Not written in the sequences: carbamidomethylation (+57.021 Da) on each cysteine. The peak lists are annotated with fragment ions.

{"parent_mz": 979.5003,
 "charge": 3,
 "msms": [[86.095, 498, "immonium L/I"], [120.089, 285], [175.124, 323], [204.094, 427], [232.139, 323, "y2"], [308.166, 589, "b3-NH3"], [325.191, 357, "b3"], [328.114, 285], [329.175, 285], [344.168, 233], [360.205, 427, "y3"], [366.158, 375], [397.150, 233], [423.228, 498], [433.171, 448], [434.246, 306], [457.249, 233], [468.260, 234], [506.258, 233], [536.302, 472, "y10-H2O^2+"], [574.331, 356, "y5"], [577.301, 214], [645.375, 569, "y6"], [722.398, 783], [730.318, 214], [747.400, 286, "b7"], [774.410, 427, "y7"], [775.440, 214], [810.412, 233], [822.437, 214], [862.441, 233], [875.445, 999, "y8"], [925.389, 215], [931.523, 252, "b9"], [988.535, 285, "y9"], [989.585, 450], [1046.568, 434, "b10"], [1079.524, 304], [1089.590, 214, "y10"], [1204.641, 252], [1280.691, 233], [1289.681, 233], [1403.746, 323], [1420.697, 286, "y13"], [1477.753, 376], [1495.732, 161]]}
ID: NPLPPIDLADIEDLSEDTLTEATLQGR (near certain)
Modifications: none
Chemical formula: C126H206N32O48
Calculated mass: 2935.4662 Da
Backbone bonds with an ion: 13 of 26
Protein: Uncharacterized protein C9orf40 (C9orf40, Q8IXQ3)
Organism: Homo sapiens

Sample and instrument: Sample species: Homo sapiens. Enzyme: trypsin. Mass spectrometer used: TripleTOF 5600.